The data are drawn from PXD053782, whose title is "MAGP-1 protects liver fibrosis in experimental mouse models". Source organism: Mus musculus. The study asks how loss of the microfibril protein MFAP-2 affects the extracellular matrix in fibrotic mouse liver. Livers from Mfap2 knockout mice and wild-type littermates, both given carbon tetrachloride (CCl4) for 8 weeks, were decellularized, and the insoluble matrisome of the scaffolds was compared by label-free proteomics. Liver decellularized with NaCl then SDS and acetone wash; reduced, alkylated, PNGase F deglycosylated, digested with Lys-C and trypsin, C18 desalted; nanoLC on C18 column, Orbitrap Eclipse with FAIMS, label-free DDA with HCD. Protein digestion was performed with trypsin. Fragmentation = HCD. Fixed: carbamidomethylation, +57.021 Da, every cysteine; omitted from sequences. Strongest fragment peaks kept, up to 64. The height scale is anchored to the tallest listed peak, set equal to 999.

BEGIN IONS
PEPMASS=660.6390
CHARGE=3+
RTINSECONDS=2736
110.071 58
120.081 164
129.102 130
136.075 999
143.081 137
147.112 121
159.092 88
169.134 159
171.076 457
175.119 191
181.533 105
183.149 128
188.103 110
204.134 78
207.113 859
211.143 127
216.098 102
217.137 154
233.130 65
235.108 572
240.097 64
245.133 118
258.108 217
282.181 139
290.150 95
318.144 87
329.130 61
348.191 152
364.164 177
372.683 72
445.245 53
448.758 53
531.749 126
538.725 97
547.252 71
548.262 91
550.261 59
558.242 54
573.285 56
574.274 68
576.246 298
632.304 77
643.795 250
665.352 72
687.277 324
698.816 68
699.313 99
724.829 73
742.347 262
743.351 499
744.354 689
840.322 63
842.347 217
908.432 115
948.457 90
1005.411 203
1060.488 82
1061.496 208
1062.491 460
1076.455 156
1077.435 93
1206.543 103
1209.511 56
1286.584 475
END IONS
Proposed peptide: AYLMSQPLAYHT(fo)PDCGK
How sure: 90%
Modified residues: formylation on T12
Molecular formula: C87H130N22O27S2
Theoretical neutral mass: 1978.8917 Da
Precursor mass error: +1.7 ppm
Backbone bonds with an ion: 11 of 16
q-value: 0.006
Source protein: Betaine--homocysteine S-methyltransferase 1 (Bhmt, O35490)
Position in protein: 242-258
Precursor neutral mass: 1978.895 Da
Residues whose order the peaks leave open: A1-Y2, M4-Q6, P7-L8, H11-T12
Peaks accounted for:
imm(H): 110.071
y1-H2O: 129.102
imm(Y): 136.075
y1: 147.112
internal-PL-CO: 183.149
internal-SQ-CO: 188.103
y2: 204.134
a2: 207.113
internal-PL: 211.143
internal-SQ: 216.098
internal-LM-CO: 217.137
b2: 235.108
y4²⁺: 240.097
internal-LM: 245.133
internal-PLA: 282.181
b3: 348.191
y3: 364.164
internal-PLAY: 445.245
y9²⁺: 538.725
b5-H2O: 548.262
y5-H2O: 558.242
y5: 576.246
y11²⁺: 643.795
y6-H2O: 687.277
y12-H2O²⁺: 698.816
y12-NH3²⁺: 699.313
b13-H2O²⁺: 742.347
y7: 842.347
y8: 1005.411
y9: 1076.455
y11: 1286.584